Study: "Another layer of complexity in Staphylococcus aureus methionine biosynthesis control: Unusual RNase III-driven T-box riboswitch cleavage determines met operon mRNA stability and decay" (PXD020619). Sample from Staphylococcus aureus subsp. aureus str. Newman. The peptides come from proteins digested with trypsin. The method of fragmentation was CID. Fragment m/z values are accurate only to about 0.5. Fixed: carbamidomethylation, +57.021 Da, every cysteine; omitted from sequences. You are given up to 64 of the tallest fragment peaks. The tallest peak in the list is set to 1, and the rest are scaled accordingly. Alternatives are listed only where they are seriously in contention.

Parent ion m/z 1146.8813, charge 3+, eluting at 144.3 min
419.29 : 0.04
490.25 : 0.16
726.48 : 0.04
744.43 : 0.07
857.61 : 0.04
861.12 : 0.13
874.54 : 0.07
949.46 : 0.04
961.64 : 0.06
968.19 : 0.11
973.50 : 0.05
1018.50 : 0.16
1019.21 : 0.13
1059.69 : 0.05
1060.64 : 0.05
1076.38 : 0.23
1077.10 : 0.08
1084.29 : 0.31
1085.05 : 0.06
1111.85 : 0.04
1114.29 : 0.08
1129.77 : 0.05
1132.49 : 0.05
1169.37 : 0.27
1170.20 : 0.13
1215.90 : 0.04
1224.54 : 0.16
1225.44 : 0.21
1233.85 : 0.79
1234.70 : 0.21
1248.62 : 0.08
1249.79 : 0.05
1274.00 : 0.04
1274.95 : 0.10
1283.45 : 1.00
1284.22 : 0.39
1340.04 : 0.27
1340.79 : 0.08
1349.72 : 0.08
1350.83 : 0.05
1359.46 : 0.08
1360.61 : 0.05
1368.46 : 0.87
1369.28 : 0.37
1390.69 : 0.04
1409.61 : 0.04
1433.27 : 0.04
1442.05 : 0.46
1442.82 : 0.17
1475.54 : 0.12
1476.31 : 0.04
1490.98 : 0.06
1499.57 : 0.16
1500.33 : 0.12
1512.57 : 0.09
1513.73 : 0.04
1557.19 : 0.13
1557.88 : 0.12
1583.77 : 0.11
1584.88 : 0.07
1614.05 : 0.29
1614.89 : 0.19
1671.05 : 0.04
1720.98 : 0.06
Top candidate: VLNDDFGLVEGLMTTIHAYTGDQNTQDAPHR[Label:13C(6)15N(4)]
Assignment confidence: high, 99%
Mods: a heavy SILAC label on R31; Elemental formula: C141[13C]6H226N38[15N]4O51S; Monoisotopic mass: 3437.6186 Da; Precursor error: +1.0 ppm; Share of listed intensity explained: 67%; Cleavages seen: 19 of 30; Observed mass: 3437.622 Da
Fragment matches: 419.29 y3; 490.25 y4; 744.43 b7-17; 861.12 y15^2+; 874.54 b8; 961.64 y26^3+; 968.19 y17^2+; 973.50 b9; 1018.50 y18^2+; 1076.38 y9 or y29^3+; 1084.29 y19^2+; 1169.37 y21^2+; 1224.54 y22-18^2+; 1233.85 y22^2+; 1248.62 y11; 1249.79 y11 isotope; 1283.45 y23^2+; 1340.04 y24^2+; 1349.72 y12; 1350.83 y12 isotope; 1359.46 y25-18^2+ or y25-17^2+; 1368.46 y25^2+; 1442.05 y26^2+; 1475.54 b27^2+; 1499.57 y27^2+; 1512.57 y13; 1513.73 y13 isotope; 1557.19 y28^2+; 1583.77 y14; 1584.88 y14 isotope; 1614.05 y29^2+; 1720.98 y15